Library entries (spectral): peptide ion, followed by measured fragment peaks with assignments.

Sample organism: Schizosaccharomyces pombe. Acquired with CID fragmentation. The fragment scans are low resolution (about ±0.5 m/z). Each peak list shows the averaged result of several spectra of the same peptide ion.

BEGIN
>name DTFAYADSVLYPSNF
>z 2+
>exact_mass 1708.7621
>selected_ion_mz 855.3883
peak	Mass	norm. int.	assignment
1	1246.4	1000	b11+
2	464.2	552	y4+
3	1083.4	473	b10+
4	627.3	457	y5+
5	1228.3	210
6	1247.2	197
7	1065.4	97	b10-H2O+
8	740.3	96	y6+
9	970.3	91	b9+
10	1112.5	83	y10+
11	843.7	78
12	722.5	58
13	820.4	54
14	1275.6	51	y11+
15	1230.1	47
16	1041.4	47	y9+
17	828.5	44
18	669.3	39	b6+
19	598.1	39	b5+
20	784.3	38	b7+
21	952.5	37	b9-H2O+
22	926.5	34	y8+
23	824.3	34
24	810.5	32
25	1066.6	30	b10-H2O+ 13C
26	816.8	29
27	811.4	26
28	788.1	26
29	1146.8	25
30	1430.6	25	b13+
31	1113.4	25	y10+ 13C
32	772.8	24
33	971.0	23
34	1003.6	23
35	764.0	23
36	446.3	23	y4-H2O+
37	766.1	22
38	610.3	21	y5-NH3+
39	791.0	21
40	982.6	21
41	964.0	21
42	447.2	20
43	782.1	20
44	802.5	20
45	814.2	19
46	1044.6	19
47	280.1	19	y2+
48	1210.5	19
49	781.5	19
50	938.3	19
51	790.2	18
52	1016.0	18
53	1042.5	18	y9+ 13C
54	435.2	17	b4+
55	580.4	17
56	973.4	16
57	789.7	16
58	821.2	16
59	754.2	16
60	936.6	16
61	1103.5	16
62	1152.1	15
63	957.2	15
64	738.2	15
END
Probability: 99%

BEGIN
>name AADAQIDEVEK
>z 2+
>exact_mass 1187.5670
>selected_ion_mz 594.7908
peak	Mass	norm. int.	assignment
1	585.9	1000	parent-H2O++
2	732.4	761	y6+
3	619.3	611	y5+
4	860.4	431	y7+
5	495.5	306
6	577.2	301
7	570.3	278	b6+
8	541.6	239
9	576.4	226
10	542.3	211	a6+
11	1046.5	200	y9+
12	931.5	170	y8+
13	559.3	169	y10++
14	733.4	162	y6+ 13C
15	457.3	161	b5+
16	1042.3	142
17	504.3	132	y4+
18	861.4	130	y7+ 13C
19	329.2	125	b4+
20	258.1	124	b3+
21	356.0	114
22	553.4	111
23	620.3	106	y5+ 13C
24	563.6	98
25	582.1	94
26	523.7	91	y9++
27	379.2	91
28	1047.5	87	y9+ 13C
29	375.3	83	y3+
30	301.1	77
31	571.2	71	b6+ 13C
32	913.3	71
33	355.1	71
34	568.1	69
35	485.8	69
36	276.2	69	y2+
37	577.9	68
38	564.5	67
39	843.5	67	y7-NH3+
40	552.3	66	b6-H2O+
41	515.2	59
42	1029.4	59	y9-NH3+
43	1043.3	58
44	572.6	58
45	464.3	57
46	554.4	52
47	550.1	49
48	533.4	48
49	685.3	47	b7+
50	667.4	47	b7-H2O+
51	486.9	47
52	439.0	46
53	431.0	45
54	546.1	45
55	579.2	42
56	932.5	42	y8+ 13C
57	814.2	42
58	990.5	42
59	531.2	41
60	440.2	41
61	686.4	41
62	565.4	41
63	1024.4	40	b10-H2O+
64	557.7	40
END
Probability: 99%